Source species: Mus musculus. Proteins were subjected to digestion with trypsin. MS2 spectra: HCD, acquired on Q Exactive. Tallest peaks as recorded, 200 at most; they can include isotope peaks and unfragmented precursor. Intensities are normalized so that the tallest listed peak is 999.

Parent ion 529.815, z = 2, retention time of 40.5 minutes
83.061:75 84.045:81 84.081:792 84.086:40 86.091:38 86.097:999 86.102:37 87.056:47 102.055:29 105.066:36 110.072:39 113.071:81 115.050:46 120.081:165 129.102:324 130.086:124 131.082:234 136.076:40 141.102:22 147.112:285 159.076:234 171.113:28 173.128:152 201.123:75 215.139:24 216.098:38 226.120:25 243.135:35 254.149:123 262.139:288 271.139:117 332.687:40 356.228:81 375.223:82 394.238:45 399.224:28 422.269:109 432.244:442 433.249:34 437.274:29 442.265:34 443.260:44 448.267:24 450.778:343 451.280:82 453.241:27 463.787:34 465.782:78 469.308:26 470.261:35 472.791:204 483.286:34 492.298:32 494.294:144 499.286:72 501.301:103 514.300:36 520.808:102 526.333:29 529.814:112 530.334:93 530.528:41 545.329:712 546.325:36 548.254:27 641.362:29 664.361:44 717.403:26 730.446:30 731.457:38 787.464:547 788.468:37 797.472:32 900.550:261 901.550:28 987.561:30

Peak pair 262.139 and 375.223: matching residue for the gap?
The gap amounts to 113.084; the matching residue is leucine or isoleucine (L/I) at residue mass 113.084.

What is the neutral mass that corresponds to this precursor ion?
1057.615 Da; that is (m/z − 1.00728) times 2.

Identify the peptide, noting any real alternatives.
ASLK[+114.0429]LGLDK, confident

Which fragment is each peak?
147.112 → y1
262.139 → y2
375.223 → y3
432.244 → y4
545.329 → y5
787.464 → y6
394.238 → y6 2+
900.550 → y7
450.778 → y7 2+
494.294 → y8 2+
159.076 → b2
514.300 → b4
129.102 → y1-H2O
130.086 → y1-NH3
442.265 → y7-NH3 2+
254.149 → b3-H2O
131.082 → a2
520.808 → parent-H2O 2+
529.814 → parent 2+
171.113 → LG internal
173.128 → SL-CO internal
201.123 → SL internal
356.228 → LK[+114.0429] internal
399.224 → LGLD internal
443.260 → SLK[+114.0429] internal
526.333 → LK[+114.0429]LG internal
84.081 → immonium K-NH3
86.097 → immonium L/I
433.249 → y4 iso1
451.280 → y7 2+ iso1
788.468 → y6 iso1
901.550 → y7 iso1

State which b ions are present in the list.
b2 and b4.

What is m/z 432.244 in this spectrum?
m/z 432.244 is labelled y4, which refers to the last 4 residues (GLDK), charge 1+.